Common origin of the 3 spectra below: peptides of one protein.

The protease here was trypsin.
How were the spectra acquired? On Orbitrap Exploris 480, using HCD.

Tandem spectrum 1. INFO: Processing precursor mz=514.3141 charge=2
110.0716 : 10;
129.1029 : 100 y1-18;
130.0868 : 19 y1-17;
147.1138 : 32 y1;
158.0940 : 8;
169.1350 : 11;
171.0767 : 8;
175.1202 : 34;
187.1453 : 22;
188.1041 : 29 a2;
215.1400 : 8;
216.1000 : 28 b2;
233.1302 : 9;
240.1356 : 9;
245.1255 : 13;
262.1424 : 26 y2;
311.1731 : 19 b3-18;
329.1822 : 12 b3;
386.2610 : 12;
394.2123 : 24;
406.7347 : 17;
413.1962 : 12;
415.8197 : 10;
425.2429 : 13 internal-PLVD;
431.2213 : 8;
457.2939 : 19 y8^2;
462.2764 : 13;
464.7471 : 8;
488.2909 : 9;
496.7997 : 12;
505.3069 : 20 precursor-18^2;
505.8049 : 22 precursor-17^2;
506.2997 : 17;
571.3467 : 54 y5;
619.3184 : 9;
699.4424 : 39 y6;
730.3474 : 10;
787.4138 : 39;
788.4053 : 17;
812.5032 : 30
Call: NTIKPLVDK
Estimated confidence: firm

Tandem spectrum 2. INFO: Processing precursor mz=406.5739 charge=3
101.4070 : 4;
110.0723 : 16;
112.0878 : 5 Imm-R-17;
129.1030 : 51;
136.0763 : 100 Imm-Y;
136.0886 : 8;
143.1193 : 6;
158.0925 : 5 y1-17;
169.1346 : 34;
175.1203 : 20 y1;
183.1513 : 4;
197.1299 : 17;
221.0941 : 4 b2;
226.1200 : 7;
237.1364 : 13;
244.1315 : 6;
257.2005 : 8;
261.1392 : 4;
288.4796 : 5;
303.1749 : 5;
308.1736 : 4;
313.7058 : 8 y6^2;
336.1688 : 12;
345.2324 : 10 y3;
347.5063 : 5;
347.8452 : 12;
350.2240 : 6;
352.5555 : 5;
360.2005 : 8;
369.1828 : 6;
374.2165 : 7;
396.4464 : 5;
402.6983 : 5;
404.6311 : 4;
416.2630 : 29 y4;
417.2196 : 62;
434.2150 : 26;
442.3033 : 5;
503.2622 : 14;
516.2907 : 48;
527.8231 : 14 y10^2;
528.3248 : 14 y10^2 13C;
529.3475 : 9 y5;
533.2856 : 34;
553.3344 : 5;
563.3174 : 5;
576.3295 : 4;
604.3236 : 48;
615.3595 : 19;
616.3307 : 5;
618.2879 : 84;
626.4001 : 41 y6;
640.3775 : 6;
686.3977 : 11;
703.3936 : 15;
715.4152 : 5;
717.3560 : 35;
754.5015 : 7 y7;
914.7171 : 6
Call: YGDKKPLAGLR
Estimated confidence: firm

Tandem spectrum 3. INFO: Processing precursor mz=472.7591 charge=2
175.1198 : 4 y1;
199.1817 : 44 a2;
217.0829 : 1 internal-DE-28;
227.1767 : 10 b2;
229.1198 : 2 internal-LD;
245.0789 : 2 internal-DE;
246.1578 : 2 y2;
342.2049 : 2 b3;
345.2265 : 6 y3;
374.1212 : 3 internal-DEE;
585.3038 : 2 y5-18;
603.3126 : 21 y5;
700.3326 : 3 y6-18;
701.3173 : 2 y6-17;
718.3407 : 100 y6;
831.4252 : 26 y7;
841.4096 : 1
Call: LLDEEVAR
Estimated confidence: firm

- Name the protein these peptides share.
  Adenosylhomocysteinase (ahcY, A0A4P6HHK5, Solidesulfovibrio carbinolicus).

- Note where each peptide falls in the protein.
  YGDKKPLAGLR (44-54), NTIKPLVDK (363-371), LLDEEVAR (431-438).

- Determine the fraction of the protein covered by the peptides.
  28 of 474 residues; coverage 6%.